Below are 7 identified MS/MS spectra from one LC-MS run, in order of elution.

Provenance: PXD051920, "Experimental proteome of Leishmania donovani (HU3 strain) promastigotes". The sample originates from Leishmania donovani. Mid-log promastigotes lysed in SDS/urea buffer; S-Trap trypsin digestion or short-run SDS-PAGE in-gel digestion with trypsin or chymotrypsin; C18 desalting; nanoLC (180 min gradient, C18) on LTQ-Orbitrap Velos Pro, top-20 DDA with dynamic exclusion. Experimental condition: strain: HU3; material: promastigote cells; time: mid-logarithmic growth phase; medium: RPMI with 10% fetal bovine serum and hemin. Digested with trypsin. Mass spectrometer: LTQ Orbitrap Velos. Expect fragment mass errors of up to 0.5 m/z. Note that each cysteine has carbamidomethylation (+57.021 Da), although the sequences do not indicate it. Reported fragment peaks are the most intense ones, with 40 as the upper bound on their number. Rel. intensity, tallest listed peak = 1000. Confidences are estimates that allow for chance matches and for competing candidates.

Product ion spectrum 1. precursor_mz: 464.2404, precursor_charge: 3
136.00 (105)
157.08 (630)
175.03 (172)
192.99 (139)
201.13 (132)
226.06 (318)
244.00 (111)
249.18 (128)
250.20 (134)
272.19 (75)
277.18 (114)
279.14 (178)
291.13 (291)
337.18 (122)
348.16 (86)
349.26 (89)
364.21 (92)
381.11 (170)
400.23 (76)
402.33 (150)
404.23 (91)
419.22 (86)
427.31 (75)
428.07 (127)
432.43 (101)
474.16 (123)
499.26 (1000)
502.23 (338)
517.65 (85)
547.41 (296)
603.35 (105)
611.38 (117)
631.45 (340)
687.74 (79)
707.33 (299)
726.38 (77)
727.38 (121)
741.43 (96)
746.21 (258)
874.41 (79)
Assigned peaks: 136.00 imm. Y; 157.08 y1-H2O; 175.03 y1; 226.06 b2-H2O; 244.00 b2; 250.20 y4^2+; 402.33 y3; 427.31 y7-H2O^2+; 499.26 y4; 502.23 b4-H2O; 517.65 y8^2+; 631.45 y10^2+; 746.21 b6-H2O; 874.41 b7-H2O
First choice: QDLYEDKPVQR
Assignment confidence: near certain
Modifications: none | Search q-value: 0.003

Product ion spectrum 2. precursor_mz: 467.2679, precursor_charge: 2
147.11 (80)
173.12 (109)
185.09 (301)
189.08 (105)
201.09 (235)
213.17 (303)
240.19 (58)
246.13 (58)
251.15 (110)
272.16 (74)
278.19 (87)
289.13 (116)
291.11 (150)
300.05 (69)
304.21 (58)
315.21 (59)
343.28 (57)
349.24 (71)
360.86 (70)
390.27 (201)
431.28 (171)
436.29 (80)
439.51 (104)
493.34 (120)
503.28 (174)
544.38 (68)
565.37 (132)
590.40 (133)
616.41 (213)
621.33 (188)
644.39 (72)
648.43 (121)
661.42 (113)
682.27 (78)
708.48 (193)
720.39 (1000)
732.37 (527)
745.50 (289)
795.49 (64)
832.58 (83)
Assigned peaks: 147.11 y1; 189.08 b2; 291.11 y3; 300.05 b3-H2O; 390.27 y4; 431.28 b4; 503.28 y5; 544.38 b5; 616.41 y6; 745.50 y7; 832.58 y8
First choice: TSELIVSGK
Assignment confidence: near certain
Modifications: none | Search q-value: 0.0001

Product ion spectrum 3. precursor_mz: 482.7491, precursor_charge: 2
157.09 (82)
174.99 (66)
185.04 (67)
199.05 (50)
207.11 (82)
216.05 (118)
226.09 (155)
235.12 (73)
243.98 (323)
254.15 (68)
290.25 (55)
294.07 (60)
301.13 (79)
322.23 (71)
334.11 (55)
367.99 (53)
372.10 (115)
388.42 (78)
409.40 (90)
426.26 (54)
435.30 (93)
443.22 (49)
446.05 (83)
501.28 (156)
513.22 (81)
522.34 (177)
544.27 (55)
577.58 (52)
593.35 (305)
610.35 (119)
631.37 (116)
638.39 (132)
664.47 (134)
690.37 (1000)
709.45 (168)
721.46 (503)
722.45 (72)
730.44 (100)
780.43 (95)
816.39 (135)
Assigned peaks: 157.09 y1-H2O; 216.05 a2; 226.09 b2-H2O; 243.98 b2; 301.13 b3; 322.23 y2; 372.10 b4; 435.30 y3; 443.22 b5; 513.22 b6-NH3; 522.34 y4; 593.35 y5; 664.47 y6; 721.46 y7; 722.45 y7 isotope
First choice: NEGAASLFR
Assignment confidence: near certain
Modifications: none | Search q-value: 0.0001

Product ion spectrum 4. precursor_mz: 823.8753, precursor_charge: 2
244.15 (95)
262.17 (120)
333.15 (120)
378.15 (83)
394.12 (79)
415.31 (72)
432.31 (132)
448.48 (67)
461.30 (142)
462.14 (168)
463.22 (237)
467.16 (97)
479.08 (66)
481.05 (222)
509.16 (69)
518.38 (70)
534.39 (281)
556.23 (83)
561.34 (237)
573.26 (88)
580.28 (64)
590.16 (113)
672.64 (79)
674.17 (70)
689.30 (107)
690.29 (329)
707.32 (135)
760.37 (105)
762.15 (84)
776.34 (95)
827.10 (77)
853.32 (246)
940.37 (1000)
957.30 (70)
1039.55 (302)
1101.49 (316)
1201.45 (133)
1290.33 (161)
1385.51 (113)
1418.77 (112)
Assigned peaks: 244.15 y2-H2O; 262.17 y2; 333.15 y3; 415.31 y4-NH3; 432.31 y4; 561.34 y5; 580.28 a5; 590.16 b5-H2O; 689.30 b6-H2O; 690.29 y6; 707.32 b6; 776.34 b7-H2O; 853.32 y7; 940.37 y8; 957.30 b8; 1039.55 y9; 1385.51 b12; 1418.77 y12
First choice: NNESYVSYEEVASR
Assignment confidence: near certain
Modifications: none | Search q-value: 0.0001

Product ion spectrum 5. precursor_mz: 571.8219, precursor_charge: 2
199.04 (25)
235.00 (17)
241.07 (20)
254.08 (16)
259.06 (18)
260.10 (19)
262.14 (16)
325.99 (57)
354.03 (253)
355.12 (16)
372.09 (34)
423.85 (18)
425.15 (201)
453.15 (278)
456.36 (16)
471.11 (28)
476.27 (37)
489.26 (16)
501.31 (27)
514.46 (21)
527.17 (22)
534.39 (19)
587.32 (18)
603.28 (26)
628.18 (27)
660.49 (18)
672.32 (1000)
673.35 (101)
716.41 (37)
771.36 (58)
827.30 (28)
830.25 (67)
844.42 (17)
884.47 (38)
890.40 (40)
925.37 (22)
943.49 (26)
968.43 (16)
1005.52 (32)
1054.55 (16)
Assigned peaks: 241.07 b2-H2O; 259.06 b2; 354.03 b3-H2O; 355.12 b3-H2O isotope; 372.09 b3; 453.15 b4-H2O; 471.11 b4; 476.27 y4; 672.32 y6; 673.35 y6 isotope; 771.36 y7; 884.47 y8
First choice: EEIVPVTIDK
Assignment confidence: near certain
Modifications: none | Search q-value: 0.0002

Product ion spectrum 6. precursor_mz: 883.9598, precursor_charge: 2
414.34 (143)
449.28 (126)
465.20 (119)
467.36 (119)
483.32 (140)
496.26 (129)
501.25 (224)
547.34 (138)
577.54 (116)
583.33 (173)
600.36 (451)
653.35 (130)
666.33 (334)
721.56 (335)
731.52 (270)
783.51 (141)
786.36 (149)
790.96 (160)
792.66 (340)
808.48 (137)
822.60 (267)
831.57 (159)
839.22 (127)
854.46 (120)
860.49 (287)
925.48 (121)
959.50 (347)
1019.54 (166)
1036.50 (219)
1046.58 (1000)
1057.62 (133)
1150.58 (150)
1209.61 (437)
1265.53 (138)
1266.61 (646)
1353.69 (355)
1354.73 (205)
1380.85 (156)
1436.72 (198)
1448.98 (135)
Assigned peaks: 414.34 b4; 483.32 b5-H2O; 501.25 b5; 583.33 y6-NH3; 600.36 y6; 731.52 y7; 808.48 b8; 860.49 y8; 959.50 y9; 1019.54 b10-NH3; 1036.50 b10; 1046.58 y10; 1150.58 b11-NH3; 1209.61 y11; 1266.61 y12; 1353.69 y13; 1354.73 y13 isotope
First choice: ISNVSGYSVEMPLATAK
Assignment confidence: near certain
Modifications: none | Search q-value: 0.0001

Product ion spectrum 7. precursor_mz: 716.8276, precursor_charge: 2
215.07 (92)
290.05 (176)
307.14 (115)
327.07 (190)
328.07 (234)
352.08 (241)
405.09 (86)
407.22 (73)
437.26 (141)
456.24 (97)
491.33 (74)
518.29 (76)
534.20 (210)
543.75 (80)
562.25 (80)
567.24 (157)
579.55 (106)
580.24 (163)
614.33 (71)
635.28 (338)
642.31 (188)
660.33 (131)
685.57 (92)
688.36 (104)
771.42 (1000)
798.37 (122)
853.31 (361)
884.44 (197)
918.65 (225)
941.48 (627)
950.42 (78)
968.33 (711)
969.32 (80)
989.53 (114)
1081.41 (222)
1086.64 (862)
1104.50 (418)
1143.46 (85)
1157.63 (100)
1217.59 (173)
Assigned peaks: 290.05 y2; 352.08 b3; 405.09 y3; 437.26 a4; 534.20 y4; 562.25 b5-H2O; 580.24 b5; 635.28 y5; 798.37 b7; 853.31 y7; 950.42 y8-H2O; 968.33 y8; 969.32 y8 isotope; 1081.41 y9; 1143.46 b10
First choice: FGFIDFATEDDR
Assignment confidence: near certain
Modifications: none | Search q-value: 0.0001